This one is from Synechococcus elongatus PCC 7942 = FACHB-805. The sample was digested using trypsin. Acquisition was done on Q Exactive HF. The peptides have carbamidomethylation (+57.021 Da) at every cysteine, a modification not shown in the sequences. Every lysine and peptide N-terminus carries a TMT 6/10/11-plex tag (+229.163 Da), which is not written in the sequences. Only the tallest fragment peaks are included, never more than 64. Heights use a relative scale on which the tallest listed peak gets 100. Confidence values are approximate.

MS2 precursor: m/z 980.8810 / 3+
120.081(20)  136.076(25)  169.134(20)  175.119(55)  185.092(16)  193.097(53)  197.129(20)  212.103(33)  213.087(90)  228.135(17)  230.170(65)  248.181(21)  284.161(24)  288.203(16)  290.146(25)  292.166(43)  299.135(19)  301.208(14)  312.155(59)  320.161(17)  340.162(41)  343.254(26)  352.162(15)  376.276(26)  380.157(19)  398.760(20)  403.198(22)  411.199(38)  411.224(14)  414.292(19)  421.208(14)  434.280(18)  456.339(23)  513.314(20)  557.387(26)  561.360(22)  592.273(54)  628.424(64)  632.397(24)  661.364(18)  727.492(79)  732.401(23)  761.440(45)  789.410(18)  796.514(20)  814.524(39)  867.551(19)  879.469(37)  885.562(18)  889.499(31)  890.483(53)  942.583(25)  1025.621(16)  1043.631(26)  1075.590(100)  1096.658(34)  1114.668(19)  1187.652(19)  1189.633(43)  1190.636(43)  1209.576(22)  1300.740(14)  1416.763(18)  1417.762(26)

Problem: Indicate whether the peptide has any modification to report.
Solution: Negative.

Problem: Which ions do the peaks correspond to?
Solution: {"175.119": "y1 +R", "661.364": "y6", "732.401": "y7 +A", "879.469": "y8 +F", "1075.590": "y10 +PV", "1189.633": "y11 +N", "1416.763": "y13 +NL", "343.254": "b1 +I", "456.339": "b2 +L", "557.387": "b3 +T", "628.424": "b4 +A", "727.492": "b5 +V", "814.524": "b6 +S", "885.562": "b7 +A", "942.583": "b8 +G", "1043.631": "b9 +T", "1114.668": "b10 +A", "796.514": "b6-H2O", "867.551": "b7-H2O", "1025.621": "b9-H2O", "1096.658": "b10-H2O", "312.155": "internal-PDV", "411.224": "internal-PDVV", "120.081": "Imm-F", "230.170": "cleaved tag", "1190.636": "y11 13C", "1417.762": "y13 13C"}

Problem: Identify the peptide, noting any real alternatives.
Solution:
- ILTAVSAGTAPDVVNLNPVFASQLASR (99%)

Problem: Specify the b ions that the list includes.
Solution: b1, b2, b3, b4, b5, b6, b7, b8, b9 and b10.

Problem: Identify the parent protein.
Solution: Transcriptional regulator, ABC transporter (Synpcc7942_2417, Q31KH2), residues 76 to 102.

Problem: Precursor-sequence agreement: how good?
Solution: Theoretical m/z = 980.8834, thus error = -2.4 ppm.

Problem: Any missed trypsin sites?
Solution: No.